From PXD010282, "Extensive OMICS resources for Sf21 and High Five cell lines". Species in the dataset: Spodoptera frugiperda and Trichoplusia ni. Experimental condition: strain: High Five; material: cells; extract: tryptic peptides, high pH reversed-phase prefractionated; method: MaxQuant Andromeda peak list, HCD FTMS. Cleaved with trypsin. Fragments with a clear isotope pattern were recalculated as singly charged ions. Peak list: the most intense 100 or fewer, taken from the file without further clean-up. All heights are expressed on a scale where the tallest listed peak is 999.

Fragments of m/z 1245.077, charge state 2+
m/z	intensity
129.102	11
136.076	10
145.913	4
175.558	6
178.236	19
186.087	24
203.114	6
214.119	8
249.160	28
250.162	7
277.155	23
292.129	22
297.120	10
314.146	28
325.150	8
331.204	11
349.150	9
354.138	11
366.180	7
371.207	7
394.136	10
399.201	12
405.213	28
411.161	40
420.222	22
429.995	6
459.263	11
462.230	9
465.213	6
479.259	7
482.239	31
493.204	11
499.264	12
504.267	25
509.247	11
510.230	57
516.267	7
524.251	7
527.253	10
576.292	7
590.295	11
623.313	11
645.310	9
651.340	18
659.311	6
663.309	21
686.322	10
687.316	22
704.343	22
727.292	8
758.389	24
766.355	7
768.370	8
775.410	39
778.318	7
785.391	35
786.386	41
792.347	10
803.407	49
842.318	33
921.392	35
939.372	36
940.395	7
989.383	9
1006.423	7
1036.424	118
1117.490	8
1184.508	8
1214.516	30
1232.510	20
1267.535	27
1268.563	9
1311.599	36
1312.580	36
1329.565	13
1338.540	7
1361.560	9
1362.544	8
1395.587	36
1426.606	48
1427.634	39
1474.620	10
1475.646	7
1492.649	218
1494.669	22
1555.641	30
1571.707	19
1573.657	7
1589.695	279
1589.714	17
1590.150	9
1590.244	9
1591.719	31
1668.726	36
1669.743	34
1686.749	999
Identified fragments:
y4	504.267
y5 +F	651.340
y6 +D	766.355
y11	1267.535
y13 +GA	1395.587
y14 +P	1492.649
y15 +P	1589.695
y16 +P	1686.749
b2 +LY	277.155
b3 +Q	405.213
b4 +G	462.230
b5 +Q	590.295
b7 +GG	704.343
b8 +V	803.407
y14-H2O	1474.620
y15-H2O	1571.707
y16-H2O	1668.726
b7-H2O	686.322
b7-NH3	687.316
b8-H2O	785.391
b8-NH3	786.386
a2	249.160
a8	775.410
internal-QG	186.087
internal-GGV	214.119
internal-YQ	292.129
internal-QGQ	314.146
internal-YQG	349.150
internal-PPPGA	420.222
imm. Y	136.076
a2+i	250.162
y16-H2O+i	1669.743
Best candidate: LYQGQGGVPPPGAGGEEEDFKDEL
Assignment confidence: 90%
PTMs: none
Theoretical neutral mass: 2488.1394 Da
Share of listed intensity explained: 66%
Bond coverage: 13 of 23
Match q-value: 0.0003
Observed mass: 2488.139 Da
Stretches of unproven order: L1-Y2, G12-A13, G14-E18, K21-L24